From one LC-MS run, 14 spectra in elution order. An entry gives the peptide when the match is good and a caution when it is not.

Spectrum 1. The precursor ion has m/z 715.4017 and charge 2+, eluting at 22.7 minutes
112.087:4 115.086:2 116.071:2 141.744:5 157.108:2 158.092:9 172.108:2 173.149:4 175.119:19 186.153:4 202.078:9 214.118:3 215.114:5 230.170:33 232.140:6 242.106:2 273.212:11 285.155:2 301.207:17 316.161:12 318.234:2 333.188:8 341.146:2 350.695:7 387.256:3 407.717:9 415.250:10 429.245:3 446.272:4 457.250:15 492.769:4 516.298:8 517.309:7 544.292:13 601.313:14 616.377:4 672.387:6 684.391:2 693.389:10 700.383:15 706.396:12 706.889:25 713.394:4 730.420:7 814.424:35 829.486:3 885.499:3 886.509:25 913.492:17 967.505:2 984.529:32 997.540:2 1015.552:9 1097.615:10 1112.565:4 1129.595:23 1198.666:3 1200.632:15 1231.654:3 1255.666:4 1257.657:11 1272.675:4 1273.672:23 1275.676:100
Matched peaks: 814.424 b_6 | 230.170 cleaved tag | 984.529 b_8 | 886.509 y_9 | 706.889 precursor-NH3(2+) | 1129.595 y_11 | 175.119 y_1 | 301.207 b_1 | 913.492 b_7 | 700.383 b_5 | 601.313 b_4 | 544.292 b_3 | 706.396 precursor-H2O(2+) | 316.161 y_3-NH3 | 273.212 a_1 | 415.250 b_2 | 1097.615 b_9 | 158.092 y_1-NH3 | 1015.552 y_10 | 516.298 a_3 | 333.188 y_3 | 730.420 y_7 | 517.309 y_5 | 672.387 a_5 | 232.140 y_2 | 215.114 y_2-NH3 | 112.087 immonium R-NH3 | 616.377 y_6 | 1112.565 y_11-NH3 | 713.394 y_7-NH3 | 446.272 y_4 | 885.499 a_7 | 829.486 y_8 | 214.118 VN internal | 429.245 y_4-NH3 | 387.256 a_2 | 1198.666 b_10 | 997.540 y_10-H2O | 967.505 b_8-NH3 | 285.155 NVA internal | 157.108 y_1-H2O
Best hit: (+229.16)-ANEGVNVAITGR (99%)

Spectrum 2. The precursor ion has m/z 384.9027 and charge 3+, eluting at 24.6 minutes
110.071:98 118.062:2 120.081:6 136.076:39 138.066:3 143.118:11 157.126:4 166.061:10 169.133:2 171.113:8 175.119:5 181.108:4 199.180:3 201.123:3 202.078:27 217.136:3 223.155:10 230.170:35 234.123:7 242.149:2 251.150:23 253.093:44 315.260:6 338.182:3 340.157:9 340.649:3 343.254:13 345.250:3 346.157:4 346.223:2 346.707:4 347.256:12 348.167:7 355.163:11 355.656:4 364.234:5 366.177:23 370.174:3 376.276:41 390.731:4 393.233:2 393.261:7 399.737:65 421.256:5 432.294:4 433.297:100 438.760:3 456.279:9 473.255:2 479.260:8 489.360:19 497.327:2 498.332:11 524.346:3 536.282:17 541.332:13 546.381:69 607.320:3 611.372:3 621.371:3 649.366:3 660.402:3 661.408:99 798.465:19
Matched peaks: 433.297 y_2 | 661.408 y_4 | 110.071 immonium H | 546.381 y_3 | 399.737 y_5(2+) | 253.093 HD internal | 376.276 y_1 | 230.170 cleaved tag | 251.150 LH internal | 366.177 LHD internal | 798.465 y_5 | 541.332 y_8(2+) | 143.118 GL-CO internal | 223.155 LH-CO internal | 456.279 y_6(2+) | 479.260 LLHD internal | 171.113 GL internal | 364.234 LLH internal | 421.256 GLLH internal | 390.731 y_5-H2O(2+) | 607.320 b_6 | 242.149 b_3
Best hit: AGLLHDIGK(+229.16) (99%)

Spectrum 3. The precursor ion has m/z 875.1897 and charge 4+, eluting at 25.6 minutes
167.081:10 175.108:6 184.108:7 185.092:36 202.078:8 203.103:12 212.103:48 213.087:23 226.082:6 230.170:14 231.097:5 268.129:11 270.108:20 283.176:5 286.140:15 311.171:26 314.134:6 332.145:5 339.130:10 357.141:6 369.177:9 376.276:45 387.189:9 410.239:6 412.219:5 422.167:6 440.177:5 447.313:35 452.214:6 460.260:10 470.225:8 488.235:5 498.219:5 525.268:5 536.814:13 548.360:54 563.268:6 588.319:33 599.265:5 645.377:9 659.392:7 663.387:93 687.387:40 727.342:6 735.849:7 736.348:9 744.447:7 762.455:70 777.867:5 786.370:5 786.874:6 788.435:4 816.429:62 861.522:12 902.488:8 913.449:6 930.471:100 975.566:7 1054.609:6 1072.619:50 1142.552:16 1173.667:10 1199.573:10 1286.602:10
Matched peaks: 930.471 b_6 | 663.387 y_4 | 762.455 y_5 | 816.429 b_5 | 548.360 y_3 | 1072.619 y_8 | 212.103 NP internal | 376.276 y_1 | 687.387 b_4 | 185.092 PD-CO internal | 447.313 y_2 | 588.319 b_3 | 311.171 PNV internal | 213.087 PD internal | 270.108 PDG internal | 1142.552 b_8 | 230.170 cleaved tag | 536.814 y_8(2+) | 203.103 TT internal | 861.522 y_6 | 1173.667 y_9 | 1286.602 b_10 | 1199.573 b_9 | 460.260 b_2 | 645.377 y_4-H2O | 387.189 VDTA internal | 975.566 y_7 | 659.392 a_4 | 184.108 NP-CO internal | 744.447 y_5-H2O | 175.108 TT-CO internal | 1054.609 y_8-H2O | 357.141 PDGS internal | 913.449 b_6-NH3 | 410.239 PNVV internal | 314.134 TTE-H2O internal | 525.268 PNVVD internal | 231.097 TE internal | 332.145 TTE internal | 412.219 TPNV internal | 788.435 a_5
Best hit: (+229.16)-TEQVENPDGSVTTTTTTTTETPNVVDTAK(+229.16) as its M+2 isotope (90%)

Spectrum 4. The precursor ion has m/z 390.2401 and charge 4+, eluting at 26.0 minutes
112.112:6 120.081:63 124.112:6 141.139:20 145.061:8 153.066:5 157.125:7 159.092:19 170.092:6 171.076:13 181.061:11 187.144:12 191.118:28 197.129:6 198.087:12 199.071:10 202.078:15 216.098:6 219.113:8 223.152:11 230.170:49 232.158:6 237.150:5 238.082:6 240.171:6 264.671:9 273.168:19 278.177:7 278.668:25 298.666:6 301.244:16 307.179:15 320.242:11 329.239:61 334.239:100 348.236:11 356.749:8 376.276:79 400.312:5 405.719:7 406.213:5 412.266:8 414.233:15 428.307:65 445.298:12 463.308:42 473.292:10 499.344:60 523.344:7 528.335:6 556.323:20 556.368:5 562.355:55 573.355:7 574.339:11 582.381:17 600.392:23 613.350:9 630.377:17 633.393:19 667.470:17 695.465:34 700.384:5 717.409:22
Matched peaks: -
Best hit: no reliable match

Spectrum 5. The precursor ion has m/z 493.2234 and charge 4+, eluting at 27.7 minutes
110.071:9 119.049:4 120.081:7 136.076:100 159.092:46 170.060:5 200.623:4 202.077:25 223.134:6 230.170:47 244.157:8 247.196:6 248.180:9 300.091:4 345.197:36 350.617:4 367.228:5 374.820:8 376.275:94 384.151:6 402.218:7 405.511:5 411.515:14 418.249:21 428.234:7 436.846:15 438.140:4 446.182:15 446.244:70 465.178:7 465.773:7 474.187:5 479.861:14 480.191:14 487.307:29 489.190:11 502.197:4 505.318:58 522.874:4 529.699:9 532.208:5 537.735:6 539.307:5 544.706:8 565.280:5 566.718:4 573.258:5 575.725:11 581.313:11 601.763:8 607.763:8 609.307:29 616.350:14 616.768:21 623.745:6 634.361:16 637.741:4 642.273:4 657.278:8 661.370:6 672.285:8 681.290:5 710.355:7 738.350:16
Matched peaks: 136.076 immonium Y | 376.275 y_1 | 446.244 b_2 | 505.318 y_2 | 230.170 cleaved tag | 159.092 immonium W | 345.197 b_1 | 487.307 y_2-H2O | 609.307 b_3 | 418.249 a_2 | 616.768 y_8(2+) | 738.350 b_4 | 634.361 y_3 | 616.350 y_3-H2O | 581.313 a_3 | 672.285 y_9-H2O(2+) | 607.763 y_8-H2O(2+) | 244.157 y_2-H2O(2+) | 710.355 a_4 | 428.234 b_2-H2O | 537.735 y_6(2+) | 573.258 y_7(2+) | 681.290 y_9(2+)
Best hit: (+229.16)-DTYESASEWEEK(+229.16), carrying a calcium ion in place of two protons (+37.947 Da) at an undetermined site (90%)

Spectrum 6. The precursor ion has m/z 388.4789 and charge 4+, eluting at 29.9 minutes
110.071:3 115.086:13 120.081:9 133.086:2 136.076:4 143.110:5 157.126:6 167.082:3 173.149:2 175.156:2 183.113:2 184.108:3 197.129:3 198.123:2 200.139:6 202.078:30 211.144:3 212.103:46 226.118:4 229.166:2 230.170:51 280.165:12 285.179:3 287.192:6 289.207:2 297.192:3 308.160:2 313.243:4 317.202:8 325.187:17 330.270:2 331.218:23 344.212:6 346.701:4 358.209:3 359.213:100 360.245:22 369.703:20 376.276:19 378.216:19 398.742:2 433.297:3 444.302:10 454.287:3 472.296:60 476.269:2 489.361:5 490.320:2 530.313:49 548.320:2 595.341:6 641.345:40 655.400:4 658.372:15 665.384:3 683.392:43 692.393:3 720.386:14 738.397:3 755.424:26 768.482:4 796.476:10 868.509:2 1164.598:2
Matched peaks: 359.213 b_1 | 472.296 b_2 | 230.170 cleaved tag | 530.313 y_3 | 212.103 PN internal | 683.392 b_4 | 641.345 y_4-NH3 | 755.424 y_5 | 331.218 a_1 | 369.703 y_5-NH3(2+) | 378.216 y_5(2+) | 376.276 y_1 | 325.187 LPN internal | 658.372 y_4 | 796.476 b_5 | 444.302 a_2 | 768.482 a_5 | 655.400 a_4 | 226.118 PQ internal | 454.287 b_2-H2O | 184.108 PN-CO internal | 665.384 b_4-H2O | 738.397 y_5-NH3 | 211.144 LP internal | 433.297 y_2 | 868.509 y_6 | 198.123 PQ-CO internal
Best hit: (+229.16)-ELPNLPQD(-18.01)GK(+229.16) (90%)

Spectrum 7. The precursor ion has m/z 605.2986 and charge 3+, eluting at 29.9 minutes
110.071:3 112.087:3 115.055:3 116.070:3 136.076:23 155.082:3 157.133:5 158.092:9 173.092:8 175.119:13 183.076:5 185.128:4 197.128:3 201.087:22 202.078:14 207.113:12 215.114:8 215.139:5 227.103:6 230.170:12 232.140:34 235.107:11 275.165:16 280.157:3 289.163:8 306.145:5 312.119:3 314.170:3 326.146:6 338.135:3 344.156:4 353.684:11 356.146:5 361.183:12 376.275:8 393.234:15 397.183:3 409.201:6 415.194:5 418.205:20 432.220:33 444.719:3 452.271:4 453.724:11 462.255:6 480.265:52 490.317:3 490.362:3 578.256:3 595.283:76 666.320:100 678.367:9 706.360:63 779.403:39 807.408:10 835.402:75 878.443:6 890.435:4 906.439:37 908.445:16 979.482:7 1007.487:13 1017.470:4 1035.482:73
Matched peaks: 666.320 y_6 | 595.283 y_5 | 835.402 b_5 | 1035.482 b_7 | 706.360 b_4 | 480.265 b_2 | 779.403 y_7 | 906.439 b_6 | 232.140 y_2 | 432.220 y_4 | 136.076 immonium Y | 201.087 EA internal | 908.445 y_8 | 393.234 b_1 | 1007.487 a_7 | 175.119 y_1 | 361.183 y_3 | 207.113 AY-CO internal | 230.170 cleaved tag | 235.107 AY internal | 807.408 a_5 | 678.367 a_4 | 158.092 y_1-NH3 | 173.092 EA-CO internal | 215.114 y_2-NH3 | 979.482 y_9 | 878.443 a_6 | 227.103 PE internal | 462.255 b_2-H2O | 157.133 IA-CO internal | 415.194 y_4-NH3 | 183.076 EA-H2O internal | 356.146 PEE internal | 306.145 AYA internal | 890.435 y_8-H2O | 344.156 y_3-NH3 | 1017.470 b_7-H2O | 452.271 a_2 | 185.128 IA internal | 338.135 PEE-H2O internal | 112.087 immonium R-NH3 | 578.256 y_5-NH3 | 314.170 AEI internal
Best hit: (+229.16)-YSPEEAEIAYAEGR (99%)

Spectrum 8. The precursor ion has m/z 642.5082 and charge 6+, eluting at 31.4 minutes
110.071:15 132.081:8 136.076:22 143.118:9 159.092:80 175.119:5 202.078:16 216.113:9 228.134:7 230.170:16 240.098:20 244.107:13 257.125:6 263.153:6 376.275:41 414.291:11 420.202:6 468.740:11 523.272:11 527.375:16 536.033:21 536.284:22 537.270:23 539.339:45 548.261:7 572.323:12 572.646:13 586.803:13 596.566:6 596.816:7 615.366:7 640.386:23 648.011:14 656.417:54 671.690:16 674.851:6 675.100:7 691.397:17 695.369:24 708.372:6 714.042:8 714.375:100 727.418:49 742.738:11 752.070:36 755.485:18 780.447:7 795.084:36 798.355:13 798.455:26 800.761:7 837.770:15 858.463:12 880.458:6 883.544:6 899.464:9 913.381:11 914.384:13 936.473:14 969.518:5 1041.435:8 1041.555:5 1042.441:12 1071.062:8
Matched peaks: 714.375 b_18(3+) | 159.092 immonium W | 727.418 y_4 | 539.339 y_2 | 376.275 y_1 | 752.070 b_19(3+) | 795.084 b_20(3+) | 798.455 y_5 | 695.369 b_17(3+) | 537.270 b_9(2+) | 640.386 y_3 | 136.076 immonium Y | 230.170 cleaved tag | 671.690 b_16(3+) | 837.770 b_21(3+) | 110.071 immonium H | 936.473 b_8 | 572.646 b_13(3+) | 586.803 b_10(2+) | 244.107 GW internal | 858.463 b_13(2+) | 468.740 b_8(2+) | 899.464 b_23(3+) | 216.113 GW-CO internal | 1071.062 b_18(2+) | 228.134 GLG internal | 780.447 y_5-H2O | 263.153 b_3(2+) | 257.125 QQ internal | 880.458 b_22(3+) | 969.518 b_15-H2O(2+) | 1041.555 y_7
Best hit: (+229.16)-THGAGPADHVGK(+229.16)EPE(+14.02)GAGIEQQGLGWASTYK(+229.16) (70%); (+229.16)-THGAGPADHVGK(+229.16)EPEGAGIE(+14.02)QQGLGWASTYK(+229.16) (5%); (+229.16)-THGAGPADHVGK(+229.16)E(+14.02)PEGAGIEQQGLGWASTYK(+229.16) (5%); anything else (20%)

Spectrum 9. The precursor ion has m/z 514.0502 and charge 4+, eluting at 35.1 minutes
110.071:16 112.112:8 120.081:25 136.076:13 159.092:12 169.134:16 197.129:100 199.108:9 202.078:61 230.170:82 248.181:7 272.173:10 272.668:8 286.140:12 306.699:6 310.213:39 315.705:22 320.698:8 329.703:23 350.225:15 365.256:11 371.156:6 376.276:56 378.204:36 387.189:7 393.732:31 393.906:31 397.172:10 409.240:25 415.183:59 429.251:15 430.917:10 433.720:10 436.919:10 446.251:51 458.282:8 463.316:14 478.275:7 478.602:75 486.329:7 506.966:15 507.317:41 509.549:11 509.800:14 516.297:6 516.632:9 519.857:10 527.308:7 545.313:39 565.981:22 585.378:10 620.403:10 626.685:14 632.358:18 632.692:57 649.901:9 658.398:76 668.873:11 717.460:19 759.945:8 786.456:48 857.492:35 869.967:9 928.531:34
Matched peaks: 230.170 cleaved tag | 376.276 y_1 | 507.317 y_2 | 717.460 y_4 | 509.800 precursor-NH3(4+) | 463.316 b_5(2+) | 668.873 b_8(2+) | 509.549 precursor-H2O(4+) | 365.256 b_3(2+) | 433.720 y_5-H2O(2+) | 519.857 b_6(2+) | 585.378 b_7(2+) | 620.403 y_3
Best hit: (+229.16)-AAK(+229.16)PVIMEPIMK(+229.16) and a calcium ion in place of two protons (+37.947 Da), position not fixed by the fragments (40%); anything else (60%)

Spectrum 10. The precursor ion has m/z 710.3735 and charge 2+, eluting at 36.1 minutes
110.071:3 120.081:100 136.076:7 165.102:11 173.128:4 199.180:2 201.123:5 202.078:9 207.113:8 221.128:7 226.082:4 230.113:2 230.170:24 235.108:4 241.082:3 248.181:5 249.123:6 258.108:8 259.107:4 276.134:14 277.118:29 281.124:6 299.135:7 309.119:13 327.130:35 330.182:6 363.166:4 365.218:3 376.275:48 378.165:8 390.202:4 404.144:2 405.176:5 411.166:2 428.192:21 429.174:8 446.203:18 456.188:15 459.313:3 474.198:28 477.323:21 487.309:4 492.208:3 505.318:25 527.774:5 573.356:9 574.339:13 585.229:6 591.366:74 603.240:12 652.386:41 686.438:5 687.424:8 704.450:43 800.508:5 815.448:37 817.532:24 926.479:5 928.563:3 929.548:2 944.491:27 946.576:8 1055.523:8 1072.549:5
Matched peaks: 120.081 immonium F | 376.275 y_1 | 652.386 y_3 | 815.448 y_4 | 944.491 y_5 | 505.318 y_2 | 230.170 cleaved tag | 1055.523 y_6-NH3 | 136.076 immonium Y | 330.182 b_3-H2O | 201.123 b_2 | 1072.549 y_6 | 405.176 FQE internal | 926.479 y_5-H2O | 527.774 y_6-H2O(2+) | 487.309 y_2-H2O | 173.128 a_2 | 363.166 SFQ internal | 492.208 SFQE internal
Best hit: LSFQEYFEK(+229.16) (99%)

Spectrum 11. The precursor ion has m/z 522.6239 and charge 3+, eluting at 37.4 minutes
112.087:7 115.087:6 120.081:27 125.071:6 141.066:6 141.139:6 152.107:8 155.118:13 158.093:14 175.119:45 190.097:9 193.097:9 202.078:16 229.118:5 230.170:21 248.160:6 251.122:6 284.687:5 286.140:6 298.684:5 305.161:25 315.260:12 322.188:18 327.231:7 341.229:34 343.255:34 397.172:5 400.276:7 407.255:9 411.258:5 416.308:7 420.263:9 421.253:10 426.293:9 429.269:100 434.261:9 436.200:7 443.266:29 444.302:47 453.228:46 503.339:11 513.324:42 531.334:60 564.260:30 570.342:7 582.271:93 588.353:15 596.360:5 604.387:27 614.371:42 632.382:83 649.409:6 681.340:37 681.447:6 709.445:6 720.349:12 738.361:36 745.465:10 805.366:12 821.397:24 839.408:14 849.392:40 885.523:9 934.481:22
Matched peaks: 582.271 y_4 | 632.382 b_4 | 531.334 b_3 | 444.302 b_2 | 453.228 y_3 | 175.119 y_1 | 614.371 b_4-H2O | 513.324 b_3-H2O | 681.340 y_5 | 738.361 y_6 | 343.255 b_1 | 564.260 y_4-H2O | 604.387 a_4 | 120.081 immonium F | 305.161 y_2-NH3 | 821.397 y_7 | 934.481 y_8 | 230.170 cleaved tag | 322.188 y_2 | 158.093 y_1-NH3 | 315.260 a_1 | 720.349 y_6-H2O | 503.339 a_3 | 745.465 b_5 | 426.293 b_2-H2O | 885.523 b_7 | 436.200 y_3-NH3 | 416.308 a_2 | 112.087 immonium R-NH3 | 286.140 GVE internal | 141.066 T(-18.01)G internal | 229.118 VE internal
Best hit: (+229.16)-LTSTIT(-18.01)GVEMFR (60%); (+229.16)-LTST(-18.01)ITGVEMFR (25%); anything else (15%)

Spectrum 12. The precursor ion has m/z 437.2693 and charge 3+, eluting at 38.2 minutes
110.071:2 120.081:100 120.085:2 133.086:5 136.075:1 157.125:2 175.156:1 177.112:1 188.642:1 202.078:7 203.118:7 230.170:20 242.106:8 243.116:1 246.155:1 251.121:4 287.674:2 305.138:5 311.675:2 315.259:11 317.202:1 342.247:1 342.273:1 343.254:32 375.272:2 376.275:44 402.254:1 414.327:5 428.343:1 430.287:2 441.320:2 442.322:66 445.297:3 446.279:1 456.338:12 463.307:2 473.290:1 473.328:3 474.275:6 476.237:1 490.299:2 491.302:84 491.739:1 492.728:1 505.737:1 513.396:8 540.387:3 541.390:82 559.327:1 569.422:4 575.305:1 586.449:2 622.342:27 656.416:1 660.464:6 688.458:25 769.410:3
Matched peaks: 120.081 immonium F | 491.302 y_2 | 541.390 b_3 | 442.322 b_2 | 376.275 y_1 | 343.254 b_1 | 622.342 y_3 | 688.458 b_4 | 230.170 cleaved tag | 315.259 a_1 | 513.396 a_3 | 660.464 a_4 | 474.275 y_2-NH3 | 414.327 a_2 | 769.410 y_4 | 311.675 y_3(2+) | 188.642 y_1(2+) | 246.155 y_2(2+) | 473.290 y_2-H2O
Best hit: (+229.16)-IVVFMN(+0.98)K(+229.16) (99%)

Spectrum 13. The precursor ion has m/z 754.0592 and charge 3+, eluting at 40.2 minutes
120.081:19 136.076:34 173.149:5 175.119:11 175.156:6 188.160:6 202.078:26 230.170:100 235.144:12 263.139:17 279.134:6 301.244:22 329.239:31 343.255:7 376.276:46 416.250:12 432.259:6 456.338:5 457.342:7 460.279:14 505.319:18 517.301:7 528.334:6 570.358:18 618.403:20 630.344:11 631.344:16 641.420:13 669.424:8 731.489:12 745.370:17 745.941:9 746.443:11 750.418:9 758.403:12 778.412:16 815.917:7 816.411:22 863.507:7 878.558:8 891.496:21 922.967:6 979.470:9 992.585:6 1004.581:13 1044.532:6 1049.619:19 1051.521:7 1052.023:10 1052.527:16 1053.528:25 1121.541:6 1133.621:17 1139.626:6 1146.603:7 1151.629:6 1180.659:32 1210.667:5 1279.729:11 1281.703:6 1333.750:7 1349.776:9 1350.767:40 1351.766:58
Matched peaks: 230.170 cleaved tag | 136.076 immonium Y | 816.411 b_5 | 120.081 immonium F | 745.370 b_4 | 416.250 b_1 | 758.403 y_11(2+) | 630.344 b_3 | 175.119 y_1 | 979.470 b_6 | 863.507 y_5 | 815.917 y_12(2+) | 922.967 y_14(2+) | 1281.703 y_9 | 1139.626 y_7 | 1121.541 b_8 | 432.259 y_5(2+) | 1210.667 y_8
Best hit: (+229.16)-WVDDAYAAFEETTK(+229.16)R (99%)

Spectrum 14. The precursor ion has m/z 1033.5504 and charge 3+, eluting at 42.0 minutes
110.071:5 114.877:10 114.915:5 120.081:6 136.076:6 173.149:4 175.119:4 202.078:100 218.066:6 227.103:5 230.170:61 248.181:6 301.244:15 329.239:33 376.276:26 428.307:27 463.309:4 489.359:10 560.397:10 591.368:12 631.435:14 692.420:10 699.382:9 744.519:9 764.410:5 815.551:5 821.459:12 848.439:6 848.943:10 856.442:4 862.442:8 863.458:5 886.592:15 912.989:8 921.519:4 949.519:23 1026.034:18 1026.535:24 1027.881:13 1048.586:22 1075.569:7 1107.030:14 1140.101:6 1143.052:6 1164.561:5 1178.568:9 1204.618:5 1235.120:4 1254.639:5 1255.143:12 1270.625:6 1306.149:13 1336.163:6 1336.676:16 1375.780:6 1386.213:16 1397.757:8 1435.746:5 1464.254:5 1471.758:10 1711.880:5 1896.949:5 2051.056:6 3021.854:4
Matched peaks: 230.170 cleaved tag | 329.239 b_1 | 428.307 b_2 | 376.276 y_1 | 1026.535 y_17(2+)+i | 949.519 b_6 | 1048.586 b_7 | 1026.034 y_17(2+) | 1336.676 y_22(2+)+i | 301.244 a_1 | 886.592 y_7 | 631.435 y_4 | 1027.881 precursor-NH3(3+) | 591.368 b_3 | 1255.143 y_21(2+)+i | 821.459 b_5 | 692.420 b_4 | 489.359 y_2 | 560.397 y_3 | 699.382 y_11(2+) | 744.519 y_5 | 912.989 y_15(2+) | 1397.757 y_11 | 1075.569 y_18(2+) | 136.076 immonium Y | 2051.056 y_17 | 1336.163 y_22(2+) | 227.103 PE internal | 1254.639 y_21(2+) | 1711.880 y_14 | 815.551 y_6 | 921.519 a_6 | 856.442 y_14(2+)
Best hit: (+229.16)-VVYTEQVPEIANEPNYDAALAALK(+229.16), carrying a sodium ion in place of a proton (+21.982 Da) at an undetermined site (90%)

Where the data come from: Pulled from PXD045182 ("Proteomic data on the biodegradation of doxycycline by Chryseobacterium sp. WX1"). Sample organism: Chryseobacterium sp. P567. The sample: strain: WX1; material: cells; time: 24 h; medium: doxycycline degradation medium. Digestion enzyme: trypsin. Fragmentation was carried out by HCD, with Orbitrap Exploris 480 as the instrument.